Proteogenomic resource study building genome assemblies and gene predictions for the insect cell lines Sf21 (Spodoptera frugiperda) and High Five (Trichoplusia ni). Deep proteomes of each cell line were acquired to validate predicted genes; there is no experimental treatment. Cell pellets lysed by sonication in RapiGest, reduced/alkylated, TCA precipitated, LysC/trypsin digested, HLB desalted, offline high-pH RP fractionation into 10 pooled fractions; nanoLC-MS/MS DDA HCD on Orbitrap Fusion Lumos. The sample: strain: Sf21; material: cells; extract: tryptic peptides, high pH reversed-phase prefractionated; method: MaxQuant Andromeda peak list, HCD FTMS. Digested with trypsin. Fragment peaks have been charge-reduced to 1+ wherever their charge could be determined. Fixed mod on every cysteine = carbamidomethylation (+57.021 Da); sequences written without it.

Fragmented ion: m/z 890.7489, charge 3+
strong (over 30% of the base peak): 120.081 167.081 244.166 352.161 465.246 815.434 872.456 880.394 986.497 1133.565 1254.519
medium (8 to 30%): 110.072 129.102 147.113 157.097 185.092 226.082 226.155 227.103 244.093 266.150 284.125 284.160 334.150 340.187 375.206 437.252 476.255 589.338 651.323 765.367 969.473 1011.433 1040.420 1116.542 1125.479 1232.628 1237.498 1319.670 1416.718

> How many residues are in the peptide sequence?
It contains 23 residues.

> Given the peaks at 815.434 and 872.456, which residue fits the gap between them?
Delta = 57.022; match: glycine (G) (residue mass 57.021).

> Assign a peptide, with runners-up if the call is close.
DVHIWNDMNEPSVFNGPEITMPK
Confidence: good, 85%
Also possible: DVHLWNDMNEPSVFNGPEITMPK (speculative, 10%)

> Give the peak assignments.
immonium H at 110.07, immonium F at 120.08, y1-H2O at 129.10, y1 at 147.11, int. PS-CO at 157.10, int. PS-H2O at 167.08, int. PS at 185.09, int. NE-H2O at 226.08, y2-H2O at 226.16, int. EP at 227.10, int. NE at 244.09, y2 at 244.17, int. PSV-H2O at 266.15, int. GPE at 284.13, int. PSV at 284.16, b3-H2O at 334.15, int. PEI at 340.19, b3 at 352.16, y3 at 375.21, a4 at 437.25, b4 at 465.25, y4 at 476.26, y5 at 589.34, b5 at 651.32, b6 at 765.37, y7 at 815.43, y8 at 872.46, b7 at 880.39, y9-NH3 at 969.47, y9 at 986.50, b8 at 1011.43, y10-NH3 at 1116.54, b9 at 1125.48, y10 at 1133.57, y11 at 1232.63, b10-NH3 at 1237.50, b10 at 1254.52, y12 at 1319.67, y13 at 1416.72